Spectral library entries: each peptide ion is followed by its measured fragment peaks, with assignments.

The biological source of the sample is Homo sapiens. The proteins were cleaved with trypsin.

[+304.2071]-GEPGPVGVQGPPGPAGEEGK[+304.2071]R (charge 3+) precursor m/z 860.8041
169.13 11
175.12 42 y1
178.26 11
230.17 31
254.15 9 int(GPV)
305.21 11 tag ion
323.21 15
351.20 10 int(PGPV)
362.23 15 b1
371.71 14
408.22 14 int(PGPVG)
451.32 21
463.28 17 a2
479.30 10
491.28 100 b2
507.29 9 int(PGPVGV)
548.37 12
588.33 9 b3
627.34 22 b4-18
645.35 93 b4
647.41 10 y3-17
664.44 22 y3
685.36 11
699.89 27 y11^2
728.90 17
793.48 12 y4
813.48 17 a6
841.47 28 b6
898.49 58 b7
969.57 15 a8
979.55 16 y6
992.52 9
997.56 23 b8
1046.07 27
1125.62 19 b9
1144.59 10
1147.64 39 y8
1182.64 17 b10
1204.65 43 y9
1211.63 9
1212.14 17
1213.14 20
1240.63 12
1242.64 11
1243.65 18
1285.69 11
1298.66 14
1299.66 19
1300.67 21
1301.71 99 y10
1381.75 9 y11-17
1382.74 11
1398.76 61 y11
1410.69 12
1438.76 10 y12-17
1439.77 11 y12-17 13C
1455.78 74 y12
1563.74 10
1566.81 32 y13-17
1583.83 26 y13
1584.83 32 b15-17
1739.93 27 y15
1932.99 14
1937.05 10
Confidence: almost certain

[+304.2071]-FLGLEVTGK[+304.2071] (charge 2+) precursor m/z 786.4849
136.08 6
159.09 7
173.15 4
178.25 13
203.78 4
215.32 4
216.54 4
230.17 46
232.18 7
248.19 5
262.89 4
305.21 51 tag ion
328.29 5
347.05 5
388.29 10
413.24 5 int(LGLE)
418.27 5
424.29 42 a1
451.32 25 y1
452.28 97 b1
484.69 4
508.34 32 y2
537.37 12 a2
544.16 5
562.72 5
565.37 41 b2
609.39 56 y3
622.39 59 b3
640.36 5
707.48 15 a4
708.46 27 y4
715.04 6
735.47 39 b4
739.43 11
778.44 5
816.62 4
836.52 12 a5
836.71 4
837.50 20 y5
845.78 5
864.51 100 b5
925.51 5
935.59 7 a6
950.58 6 y6
963.58 42 b6
1007.60 40 y7
1046.62 11 b7-18
1064.63 21 b7
1103.63 5 b8-18
1120.69 26 y8
1139.67 5
1267.75 12
1340.80 7
1342.80 17
1397.83 8
1399.83 8
1411.83 22
1412.83 23
1413.83 35
1414.84 46
1415.84 55
1416.84 71
1433.28 5
1528.53 5
Confidence: almost certain

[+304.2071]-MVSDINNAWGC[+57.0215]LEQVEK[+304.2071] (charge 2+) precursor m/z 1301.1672
159.09 11 immonium W
163.25 10
173.60 13
174.01 10
194.32 12
196.19 11
230.17 28
239.70 13
257.96 12
259.36 11
268.60 11
288.32 13
298.80 12
305.21 35 tag ion
327.07 12
333.05 11
378.87 14
408.26 22 a1
436.25 65 b1
451.32 70 y1
495.10 13
526.50 13
535.32 48 b2
559.32 12
574.02 14
580.36 31 y2
661.00 13
737.38 100 b4
785.01 14
807.49 17 y4
850.46 22 b5
937.53 16
964.51 26 b6
1049.61 15 y6
1078.55 41 b7
1149.59 32 b8
1150.59 40 b8 13C
1266.66 16 y8
1306.38 14
1453.74 22
1979.69 31
1979.88 21
Confidence: almost certain